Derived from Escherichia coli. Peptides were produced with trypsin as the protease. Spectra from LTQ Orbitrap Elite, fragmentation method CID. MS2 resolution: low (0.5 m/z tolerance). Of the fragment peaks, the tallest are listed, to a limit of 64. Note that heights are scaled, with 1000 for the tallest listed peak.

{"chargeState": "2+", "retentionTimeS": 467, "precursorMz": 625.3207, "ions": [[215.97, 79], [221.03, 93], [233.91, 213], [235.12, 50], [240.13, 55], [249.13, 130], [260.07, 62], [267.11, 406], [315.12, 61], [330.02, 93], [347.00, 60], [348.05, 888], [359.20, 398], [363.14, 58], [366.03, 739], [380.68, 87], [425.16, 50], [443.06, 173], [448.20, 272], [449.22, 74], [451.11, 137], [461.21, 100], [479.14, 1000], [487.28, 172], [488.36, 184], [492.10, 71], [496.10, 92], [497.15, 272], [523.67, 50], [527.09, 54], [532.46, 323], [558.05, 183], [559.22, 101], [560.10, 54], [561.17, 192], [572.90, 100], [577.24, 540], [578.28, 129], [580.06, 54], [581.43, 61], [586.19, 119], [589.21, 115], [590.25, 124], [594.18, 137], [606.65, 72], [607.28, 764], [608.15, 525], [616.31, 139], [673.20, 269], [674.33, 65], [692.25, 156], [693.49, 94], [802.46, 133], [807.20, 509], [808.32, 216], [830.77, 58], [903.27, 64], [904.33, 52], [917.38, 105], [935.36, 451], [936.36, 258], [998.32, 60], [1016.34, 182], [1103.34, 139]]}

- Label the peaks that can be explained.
  * 215.97 = y2-H2O+
* 233.91 = y2+
* 315.12 = b3+
* 330.02 = y3-NH3+
* 425.16 = b4-H2O+
* 443.06 = b4+
* 448.20 = y4+
* 449.22 = y4+ isotope
* 532.46 = y9++
* 558.05 = b5+
* 577.24 = y5+
* 578.28 = y5+ isotope
* 616.31 = precursor-H2O++
* 673.20 = b6+
* 692.25 = y6+
* 807.20 = y7+
* 808.32 = y7+ isotope
* 903.27 = b8+
* 917.38 = y8-H2O+
* 935.36 = y8+
* 936.36 = y8+ isotope
* 998.32 = b9-H2O+
* 1016.34 = b9+
* 1103.34 = b10+

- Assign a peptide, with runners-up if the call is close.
  GEKKDDETLSK (0.99)

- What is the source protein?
  Phosphoglycerate kinase (pgk, P0A799), residues 117 to 127.

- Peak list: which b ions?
  b3, b4, b5, b6, b8, b9 and b10.

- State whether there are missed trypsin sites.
  The chain stayed uncut after K3 and K4, which makes 2.

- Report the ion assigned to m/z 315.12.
  The ion b3+ accounts for m/z 315.12: the first 3 residues (GEK), charge 1+.